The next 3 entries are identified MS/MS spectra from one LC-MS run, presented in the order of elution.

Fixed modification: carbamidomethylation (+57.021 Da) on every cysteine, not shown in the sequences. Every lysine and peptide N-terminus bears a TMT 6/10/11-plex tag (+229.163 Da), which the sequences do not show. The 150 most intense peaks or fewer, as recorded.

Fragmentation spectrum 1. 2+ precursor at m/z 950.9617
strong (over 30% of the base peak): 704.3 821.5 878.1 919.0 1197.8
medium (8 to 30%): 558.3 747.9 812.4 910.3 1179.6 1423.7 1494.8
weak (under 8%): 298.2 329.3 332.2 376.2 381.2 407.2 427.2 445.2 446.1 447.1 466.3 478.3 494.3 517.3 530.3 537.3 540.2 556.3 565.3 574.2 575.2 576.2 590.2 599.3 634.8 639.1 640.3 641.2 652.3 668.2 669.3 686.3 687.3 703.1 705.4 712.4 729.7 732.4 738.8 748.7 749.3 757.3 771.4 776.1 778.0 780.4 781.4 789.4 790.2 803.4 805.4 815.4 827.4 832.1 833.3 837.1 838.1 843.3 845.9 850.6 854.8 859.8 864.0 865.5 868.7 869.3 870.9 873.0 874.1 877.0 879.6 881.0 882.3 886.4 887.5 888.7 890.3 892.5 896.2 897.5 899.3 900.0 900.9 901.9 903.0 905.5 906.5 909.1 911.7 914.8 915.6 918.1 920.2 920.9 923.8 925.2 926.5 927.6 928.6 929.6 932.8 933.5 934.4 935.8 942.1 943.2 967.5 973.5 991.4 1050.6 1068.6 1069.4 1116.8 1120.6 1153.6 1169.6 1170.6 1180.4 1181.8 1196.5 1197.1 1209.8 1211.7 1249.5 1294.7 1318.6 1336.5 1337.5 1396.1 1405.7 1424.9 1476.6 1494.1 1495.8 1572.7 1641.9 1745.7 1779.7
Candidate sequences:
1) VHVSEEGTEPEAM(+15.99)LQ: very strong, 99%
Precursor error: +0.1 ppm
Matched intensity: 62%
Protein match: Gelsolin (GSN, P06396)
Protein positions: 258-272
Explained peaks:
m/z 1197.8: b9
m/z 821.5: b13++
m/z 878.1: b14++
m/z 704.3: y6
m/z 910.3: b6
m/z 747.9: b12++
m/z 1423.7: b11
m/z 1494.8: b12
m/z 812.4: b13-H2O++
m/z 1179.6: b9-H2O
m/z 781.4: b5
m/z 1068.6: b8
m/z 565.3: b3
m/z 833.3: y7
m/z 942.1: prec-H2O++
m/z 1050.6: b8-H2O
m/z 1641.9: b13
m/z 705.4: y6 iso1
m/z 407.2: y3
m/z 686.3: y6-H2O
m/z 1120.6: y10
m/z 466.3: b2
m/z 478.3: y4
m/z 1336.5: y12
m/z 967.5: b7
m/z 991.4: y9
m/z 1069.4: b8 iso1
m/z 1180.4: b9-H2O iso1
m/z 1424.9: b11 iso1
m/z 1495.8: b12 iso1
m/z 687.3: y6-H2O iso1
m/z 1337.5: y12 iso1

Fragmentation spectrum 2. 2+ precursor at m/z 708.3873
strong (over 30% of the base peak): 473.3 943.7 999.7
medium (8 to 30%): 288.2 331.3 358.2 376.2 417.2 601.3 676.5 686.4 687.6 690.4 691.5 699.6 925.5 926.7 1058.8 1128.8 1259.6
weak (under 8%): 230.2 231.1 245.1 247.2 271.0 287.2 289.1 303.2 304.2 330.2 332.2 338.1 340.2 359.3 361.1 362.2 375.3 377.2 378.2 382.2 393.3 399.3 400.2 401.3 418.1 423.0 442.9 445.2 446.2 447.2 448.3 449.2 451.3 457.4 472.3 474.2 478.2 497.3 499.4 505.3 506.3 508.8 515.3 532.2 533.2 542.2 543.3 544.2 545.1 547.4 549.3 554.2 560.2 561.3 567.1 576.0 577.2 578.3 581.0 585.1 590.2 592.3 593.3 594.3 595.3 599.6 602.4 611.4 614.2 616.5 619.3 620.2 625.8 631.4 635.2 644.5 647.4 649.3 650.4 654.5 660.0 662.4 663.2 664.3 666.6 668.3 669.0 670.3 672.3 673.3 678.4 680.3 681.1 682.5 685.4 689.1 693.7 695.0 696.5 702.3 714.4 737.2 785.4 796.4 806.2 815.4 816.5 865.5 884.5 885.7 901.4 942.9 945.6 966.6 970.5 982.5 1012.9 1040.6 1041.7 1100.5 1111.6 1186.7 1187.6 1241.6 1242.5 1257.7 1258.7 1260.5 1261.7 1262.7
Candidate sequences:
1) QN(+0.98)QIAVDEIR: very strong, 99%
Precursor error: -1.3 ppm
Matched intensity: 51%
Protein match: Myeloperoxidase (MPO, P05164)
Protein positions: 560-569
Explained peaks:
m/z 473.3: b2
m/z 943.7: y8
m/z 999.7: b7
m/z 699.6: prec-H2O++
m/z 288.2: y2
m/z 417.2: y3
m/z 358.2: b1
m/z 686.4: a4
m/z 601.3: b3
m/z 925.5: y8-H2O
m/z 884.5: b6
m/z 474.2: b2 iso1
m/z 785.4: b5
m/z 815.4: y7
m/z 1241.6: b9
m/z 330.2: a1
m/z 1040.6: y9-H2O
m/z 418.1: y3 iso1
m/z 1242.5: b9 iso1
m/z 696.5: b4-H2O
m/z 515.3: y4-NH3
m/z 532.2: y4
m/z 685.4: y6-NH3
m/z 359.3: b1 iso1
m/z 631.4: y5
m/z 1041.7: y9-H2O iso1
m/z 602.4: b3 iso1
m/z 533.2: y4 iso1
m/z 816.5: y7 iso1

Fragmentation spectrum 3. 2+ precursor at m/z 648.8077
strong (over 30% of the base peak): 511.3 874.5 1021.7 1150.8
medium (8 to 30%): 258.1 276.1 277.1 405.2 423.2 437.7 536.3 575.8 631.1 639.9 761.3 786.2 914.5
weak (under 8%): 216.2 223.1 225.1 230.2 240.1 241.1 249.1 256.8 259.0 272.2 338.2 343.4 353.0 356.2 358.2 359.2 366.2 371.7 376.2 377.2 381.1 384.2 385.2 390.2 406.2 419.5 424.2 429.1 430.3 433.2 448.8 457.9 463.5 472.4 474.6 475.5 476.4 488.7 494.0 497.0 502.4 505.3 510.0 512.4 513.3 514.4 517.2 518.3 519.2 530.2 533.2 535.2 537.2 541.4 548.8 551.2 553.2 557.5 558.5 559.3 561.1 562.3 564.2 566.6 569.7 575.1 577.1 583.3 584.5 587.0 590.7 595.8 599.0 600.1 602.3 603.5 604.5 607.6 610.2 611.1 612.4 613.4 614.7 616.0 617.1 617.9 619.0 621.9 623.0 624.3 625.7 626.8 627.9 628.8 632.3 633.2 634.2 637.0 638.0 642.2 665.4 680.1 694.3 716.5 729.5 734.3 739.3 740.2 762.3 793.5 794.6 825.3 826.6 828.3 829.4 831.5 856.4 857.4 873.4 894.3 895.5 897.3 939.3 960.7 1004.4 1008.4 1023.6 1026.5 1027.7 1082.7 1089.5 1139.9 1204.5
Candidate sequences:
1) QNCELFEQ: very strong, 99%
Precursor error: -0.8 ppm
Matched intensity: 30%
Protein match: Albumin (ALB, P02768)
Protein positions: 414-421
Explained peaks:
m/z 874.5: b5
m/z 423.2: y3
m/z 639.9: prec-H2O++
m/z 258.1: y2-H2O
m/z 276.1: y2
m/z 761.3: b4
m/z 405.2: y3-H2O
m/z 536.3: y4
m/z 632.3: b3
m/z 472.4: b2
m/z 519.2: y4-NH3
m/z 424.2: y3 iso1
m/z 762.3: b4 iso1
m/z 633.2: b3 iso1
m/z 406.2: y3-H2O iso1
m/z 537.2: y4 iso1

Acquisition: Organism of origin: Homo sapiens. Sample details: material: bronchoalveolar lavage fluid supernatant; mixed groups: active TB pretreatment and end of treatment in one TMT set; extract: albumin and IgG depleted, C18 StageTip fractionated peptides; fraction: fraction 2. For digestion, trypsin was used. Which instrument and fragmentation? Orbitrap Fusion Lumos and CID. Fragment m/z values are accurate only to about 0.5.